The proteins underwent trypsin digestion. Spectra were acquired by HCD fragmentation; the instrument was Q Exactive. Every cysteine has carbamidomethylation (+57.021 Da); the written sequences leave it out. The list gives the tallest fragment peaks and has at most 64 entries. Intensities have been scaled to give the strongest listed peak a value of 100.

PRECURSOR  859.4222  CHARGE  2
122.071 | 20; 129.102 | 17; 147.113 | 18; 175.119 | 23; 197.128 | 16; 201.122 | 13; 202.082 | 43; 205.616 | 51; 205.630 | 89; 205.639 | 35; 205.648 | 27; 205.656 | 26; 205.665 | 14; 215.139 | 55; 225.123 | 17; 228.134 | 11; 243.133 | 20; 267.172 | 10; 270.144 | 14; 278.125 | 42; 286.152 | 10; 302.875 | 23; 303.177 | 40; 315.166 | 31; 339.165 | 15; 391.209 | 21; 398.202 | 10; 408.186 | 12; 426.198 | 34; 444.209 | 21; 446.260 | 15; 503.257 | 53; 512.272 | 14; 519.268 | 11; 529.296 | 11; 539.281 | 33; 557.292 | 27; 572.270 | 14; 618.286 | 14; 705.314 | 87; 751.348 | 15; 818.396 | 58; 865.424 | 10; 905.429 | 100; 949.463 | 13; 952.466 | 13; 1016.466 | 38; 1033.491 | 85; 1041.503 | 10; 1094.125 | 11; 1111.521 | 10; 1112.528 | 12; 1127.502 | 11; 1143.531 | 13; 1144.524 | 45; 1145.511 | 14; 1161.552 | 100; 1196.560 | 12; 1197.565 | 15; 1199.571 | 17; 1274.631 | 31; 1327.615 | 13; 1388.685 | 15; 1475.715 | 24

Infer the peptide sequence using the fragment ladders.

Neutral precursor mass: 1716.830 Da, from m/z 859.4222 at charge 2+.

y series, C-terminal residue first, counted from water plus a proton (19.018):
y1 175.119: +156.101 = R
y2 303.177: +128.058 = Q
y4 503.257: +200.080 = possibly A + E
y5 618.286: +115.029 = D
y6 705.314: +87.028 = S
y7 818.396: +113.082 = L/I
y8 905.429: +87.033 = S
y9 1033.491: +128.062 = Q
y10 1161.552: +128.061 = Q
y11 1274.631: +113.079 = L/I
y12 1388.685: +114.054 = N
y13 1475.715: +87.030 = S
Step from the last y ion to MH+: 242.12 = possibly E + L/I, or K + N

With a proton (1.007) as the starting point, the b ladder from the N-terminus reads:
b2 243.133: +242.126 = possibly E + L/I, or K + N
b4 444.209: +201.076 = possibly N + S
b5 557.292: +113.083 = L/I

Sequence with mass gaps: [242.126 Da]SNLQQSLSD[200.080 Da]QR. Mass does not tell L from I, so L stands for either.

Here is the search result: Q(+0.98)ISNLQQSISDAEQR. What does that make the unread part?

Q(+0.98)I accounts for the 242.126 gap (calc. 242.127).
AE accounts for the 200.080 gap (calc. 200.080).
Whole peptide: calculated 1716.828 Da, measured 1716.830.

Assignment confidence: confident
Assignments: y(1) = 175.119 | internal-IS = 201.122 | internal-SN = 202.082 | a(2) = 215.139 | b(2)-H2O = 225.123 | internal-NL = 228.134 | b(2) = 243.133 | y(2)-NH3 = 286.152 | y(2) = 303.177 | internal-ISN = 315.166 | b(4)-H2O = 426.198 | b(4) = 444.209 | y(4) = 503.257 | a(5) = 529.296 | b(5)-H2O = 539.281 | b(5) = 557.292 | y(10)-H2O 2+ = 572.270 | y(5) = 618.286 | y(6) = 705.314 | y(7) = 818.396 | y(8) = 905.429 | y(9)-NH3 = 1016.466 | y(9) = 1033.491 | y(10)-H2O = 1143.531 | y(10)-NH3 = 1144.524 | y(10) = 1161.552 | b(11)-H2O = 1197.565 | y(11) = 1274.631 | y(12) = 1388.685 | y(13) = 1475.715